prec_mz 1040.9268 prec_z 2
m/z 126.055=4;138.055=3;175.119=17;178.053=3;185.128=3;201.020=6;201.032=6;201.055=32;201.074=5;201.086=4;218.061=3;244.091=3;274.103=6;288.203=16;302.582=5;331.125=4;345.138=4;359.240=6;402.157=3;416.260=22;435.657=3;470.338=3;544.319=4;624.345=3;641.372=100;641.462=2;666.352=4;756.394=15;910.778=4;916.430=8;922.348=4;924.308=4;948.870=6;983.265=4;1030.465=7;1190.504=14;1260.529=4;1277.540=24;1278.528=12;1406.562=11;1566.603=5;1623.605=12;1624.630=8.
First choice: IASGEGC(cam)ESC(cam)NC(cam)DPQGALR
Match confidence: 99%
PTMs: carbamidomethylation on C7, carbamidomethylation on C10 and carbamidomethylation on C12
Formula: C79H129N27O33S3
Calculated mass: 2079.8408 Da
Intensity explained: 68%
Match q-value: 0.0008
Protein: Delta(24)-sterol reductase (GEV33_004047, A0A8J6HQ33)
Location: 2143-2161
Measured neutral mass: 2079.839 Da
Ions assigned: y1 at 175.119, b2 at 185.128, int(GC(cam)) at 218.061, int(GEG) at 244.091, int(SGE) at 274.103, y2 at 288.203, int(SGEG) at 331.125, int(ASGE) at 345.138, y3 at 359.240, y4 at 416.260, y5 at 544.319, y6-NH3 at 624.345, y6 at 641.372, y7 at 756.394, y8 at 916.430, y17(2+) at 948.870, y9 at 1030.465, y10 at 1190.504, y11 at 1277.540, y12 at 1406.562, y13 at 1566.603

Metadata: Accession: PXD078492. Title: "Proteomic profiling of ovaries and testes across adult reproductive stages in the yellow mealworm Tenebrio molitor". The sample was prepared from Tenebrio molitor. Recorded for this sample: material: ovary; time: 1 days post-eclosion. The peptides result from digestion with trypsin. Instrument and fragmentation method: Q Exactive HF, HCD.